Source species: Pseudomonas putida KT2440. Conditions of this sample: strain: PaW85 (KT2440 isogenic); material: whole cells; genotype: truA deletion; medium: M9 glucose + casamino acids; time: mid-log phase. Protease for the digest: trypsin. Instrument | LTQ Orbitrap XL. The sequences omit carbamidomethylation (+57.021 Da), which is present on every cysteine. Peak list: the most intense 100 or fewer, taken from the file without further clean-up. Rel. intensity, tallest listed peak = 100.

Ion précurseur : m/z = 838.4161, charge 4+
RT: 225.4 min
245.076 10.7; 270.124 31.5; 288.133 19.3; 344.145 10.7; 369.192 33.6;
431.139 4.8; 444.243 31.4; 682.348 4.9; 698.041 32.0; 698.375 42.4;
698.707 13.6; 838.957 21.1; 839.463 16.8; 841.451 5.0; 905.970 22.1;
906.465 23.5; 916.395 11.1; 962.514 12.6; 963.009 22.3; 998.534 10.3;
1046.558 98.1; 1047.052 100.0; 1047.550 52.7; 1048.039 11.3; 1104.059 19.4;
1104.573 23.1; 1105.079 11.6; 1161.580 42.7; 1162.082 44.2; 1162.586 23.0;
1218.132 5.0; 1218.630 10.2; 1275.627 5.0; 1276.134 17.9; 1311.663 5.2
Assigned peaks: 444.243: y4 | 682.348: y6 +TH | 841.451: y14^2 | 905.970: y15^2 +E | 962.514: y16^2 +I | 1046.558: y18^2 +PA | 698.041: y18^3 | 1104.059: y19^2 +D | 1161.580: y20^2 +D | 1218.132: y21^2 +L | 1275.627: y22^2 +D | 288.133: b2 +WT | 916.395: b8 | 270.124: b2-H2O | 369.192: b3-H2O | 245.076: int(DE) | 344.145: int(VDE) | 431.139: int(DEAD) | 698.375: y18^3 isotope | 698.707: y18^3 2nd isotope | 906.465: y15^2 isotope | 963.009: y16^2 isotope | 1047.052: y18^2 isotope | 1047.550: y18^2 2nd isotope | 1162.082: y20^2 isotope | 1162.586: y20^2 2nd isotope | 1218.630: y21^2 isotope
Call: WTVVDEADLDDPAIETWLDKIKDTHPEAK
Confidence: 90%
Mods: none | Calculated monoisotopic mass: 3349.6354 Da | Intensity explained: 86% | Bonds covered: 11 of 28 | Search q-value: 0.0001 | Source protein: Transcription termination/antitermination protein NusA (nusA, Q88DV6) | Organism: Pseudomonas putida | Measured neutral mass: 3349.635 Da | Order not shown by the fragments: W1-T2, V3-A7, P12-A13, T16-D23, T24-H25, P26-K29